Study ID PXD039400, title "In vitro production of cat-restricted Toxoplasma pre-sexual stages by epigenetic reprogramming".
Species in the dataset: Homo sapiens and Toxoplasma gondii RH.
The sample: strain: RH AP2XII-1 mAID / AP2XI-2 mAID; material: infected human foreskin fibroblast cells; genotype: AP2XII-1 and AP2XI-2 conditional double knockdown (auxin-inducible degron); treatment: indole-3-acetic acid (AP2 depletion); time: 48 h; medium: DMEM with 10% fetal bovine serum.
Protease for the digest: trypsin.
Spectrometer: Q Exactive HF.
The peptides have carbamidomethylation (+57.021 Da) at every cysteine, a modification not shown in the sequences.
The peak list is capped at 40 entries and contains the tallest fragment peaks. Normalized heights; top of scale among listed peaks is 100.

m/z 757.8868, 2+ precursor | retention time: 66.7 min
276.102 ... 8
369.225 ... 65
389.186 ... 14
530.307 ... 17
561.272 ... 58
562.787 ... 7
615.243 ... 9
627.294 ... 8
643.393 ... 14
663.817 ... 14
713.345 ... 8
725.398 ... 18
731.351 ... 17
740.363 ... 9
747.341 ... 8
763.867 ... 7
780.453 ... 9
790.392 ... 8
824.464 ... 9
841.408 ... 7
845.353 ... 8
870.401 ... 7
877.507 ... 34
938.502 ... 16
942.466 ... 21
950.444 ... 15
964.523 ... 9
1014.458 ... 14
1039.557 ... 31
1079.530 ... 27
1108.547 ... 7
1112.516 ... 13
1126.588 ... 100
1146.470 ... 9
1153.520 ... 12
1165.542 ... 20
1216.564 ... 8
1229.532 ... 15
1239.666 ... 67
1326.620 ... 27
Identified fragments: 369.225 y3 +PPR | 725.398 y6 +QLD | 824.464 y7 +V | 938.502 y8 +N | 1039.557 y9 +T | 1126.588 y10 +S | 1239.666 y11 +L | 276.102 b2 +M(+15.99)Q | 389.186 b3 +L
Top hit: M(+15.99)QLSTNVQLDPPR 99%
Elemental formula: C63H107N19O22S; Cleavages seen: 7 of 12; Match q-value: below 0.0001; Order not shown by the fragments: M1-Q2, Q8-D10, P11-R13